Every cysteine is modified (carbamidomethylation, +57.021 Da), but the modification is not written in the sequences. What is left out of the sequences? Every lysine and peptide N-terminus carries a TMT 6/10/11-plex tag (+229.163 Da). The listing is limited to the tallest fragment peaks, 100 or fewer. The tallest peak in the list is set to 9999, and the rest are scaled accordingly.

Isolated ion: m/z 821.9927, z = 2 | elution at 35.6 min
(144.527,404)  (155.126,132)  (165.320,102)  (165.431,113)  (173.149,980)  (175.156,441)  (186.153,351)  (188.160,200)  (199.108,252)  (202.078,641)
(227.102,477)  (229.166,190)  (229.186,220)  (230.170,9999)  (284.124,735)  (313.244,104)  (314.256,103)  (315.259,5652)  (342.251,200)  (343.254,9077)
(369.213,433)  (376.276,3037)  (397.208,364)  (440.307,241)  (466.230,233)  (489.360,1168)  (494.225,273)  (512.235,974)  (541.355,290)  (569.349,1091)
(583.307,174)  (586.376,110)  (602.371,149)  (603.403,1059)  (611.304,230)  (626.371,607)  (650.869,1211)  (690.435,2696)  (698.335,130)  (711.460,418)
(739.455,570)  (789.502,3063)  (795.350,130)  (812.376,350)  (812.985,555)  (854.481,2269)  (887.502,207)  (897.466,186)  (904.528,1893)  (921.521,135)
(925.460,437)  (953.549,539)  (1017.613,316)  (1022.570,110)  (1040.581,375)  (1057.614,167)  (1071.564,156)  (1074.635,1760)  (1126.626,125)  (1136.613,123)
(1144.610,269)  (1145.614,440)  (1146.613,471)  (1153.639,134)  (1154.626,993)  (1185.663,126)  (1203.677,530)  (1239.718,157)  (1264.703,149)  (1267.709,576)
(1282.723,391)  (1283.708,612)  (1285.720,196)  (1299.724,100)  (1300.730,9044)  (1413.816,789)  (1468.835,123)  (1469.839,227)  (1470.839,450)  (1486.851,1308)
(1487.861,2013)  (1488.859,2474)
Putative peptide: LPEGIDVSNIK (prob. 0.99)
Modified residues: only the fixed ones; Chemical formula: C68[13C]8H129N15[15N]2O22; Monoisotopic mass: 1641.9707 Da; Explained intensity: 80%; Bonds covered: 10 of 10; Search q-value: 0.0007; Protein match: Hsp20/alpha crystallin family protein (EU348_21860, A0A411DTF7); Residues: 100-110; Observed mass: 1641.971 Da
Assignments:
199.108  internal PE-CO
227.102  internal PE
230.170  whole tag
284.124  internal PEG
315.259  a1
343.254  b1
376.276  y1
397.208  internal PEGI
440.307  b2
489.360  y2
512.235  internal PEGID
541.355  a3
569.349  b3
586.376  y3-NH3
603.403  y3
611.304  internal PEGIDV
626.371  b4
650.869  y10++
690.435  y4
711.460  a5
739.455  b5
789.502  y5
812.985  precursor-H2O++
854.481  b6
887.502  y6-NH3
904.528  y6
953.549  b7
1017.613  y7
1022.570  b8-H2O
1040.581  b8
1057.614  y8-NH3
1074.635  y8
1126.626  a9
1136.613  b9-H2O
1154.626  b9
1185.663  y9-H2O
1203.677  y9
1239.718  a10
1267.709  b10
1282.723  y10-H2O
1283.708  y10-NH3
1300.730  y10

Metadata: The material is from Chryseobacterium sp. P567. Sample conditions: strain: WX1; material: cells; time: 24 h; medium: doxycycline degradation medium. Enzymatic digestion was performed using trypsin. Instrument = Orbitrap Exploris 480; fragmentation = HCD.